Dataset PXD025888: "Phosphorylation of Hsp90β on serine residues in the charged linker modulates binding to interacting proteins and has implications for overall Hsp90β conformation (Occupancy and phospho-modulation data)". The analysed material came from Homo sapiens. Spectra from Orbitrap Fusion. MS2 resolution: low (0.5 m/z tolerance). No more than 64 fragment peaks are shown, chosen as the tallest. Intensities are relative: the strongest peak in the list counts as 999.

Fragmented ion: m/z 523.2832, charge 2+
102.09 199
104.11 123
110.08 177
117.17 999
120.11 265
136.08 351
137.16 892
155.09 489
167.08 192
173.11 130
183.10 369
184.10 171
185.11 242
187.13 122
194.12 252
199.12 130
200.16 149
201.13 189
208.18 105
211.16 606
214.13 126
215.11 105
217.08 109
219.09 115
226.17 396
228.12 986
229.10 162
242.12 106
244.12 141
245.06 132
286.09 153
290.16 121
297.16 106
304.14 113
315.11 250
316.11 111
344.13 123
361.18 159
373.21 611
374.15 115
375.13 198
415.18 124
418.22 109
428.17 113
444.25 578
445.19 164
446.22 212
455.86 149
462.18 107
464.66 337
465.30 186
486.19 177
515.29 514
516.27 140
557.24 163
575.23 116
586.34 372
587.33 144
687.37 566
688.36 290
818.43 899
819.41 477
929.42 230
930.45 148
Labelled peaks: {"imm M": 104.11, "imm F": 120.11, "y1-H2O": 137.16, "y1": 155.09, "a2": 200.16, "y2-H2O": 208.18, "b2-NH3": 211.16, "y2": 226.17, "b2": 228.12, "y3": 373.21, "y3 isotope": 374.15, "y4": 444.25, "y4 isotope": 445.19, "y5": 515.29, "y5 isotope": 516.27, "y6": 586.34, "y6 isotope": 587.33, "y7": 687.37, "y7 isotope": 688.36, "y8": 818.43, "y8 isotope": 819.41, "y9-NH3": 929.42, "y9-NH3 isotope": 930.45}
Putative peptide: VQMTAAAFAK(+8.01) 99%
Elemental formula: C40[13C]6H76N10[15N]2O13S | Theoretical neutral mass: 1044.5518 Da | Mass error: +0.1 ppm | Bonds covered: 8 of 9 | Order not shown by the fragments: V1-Q2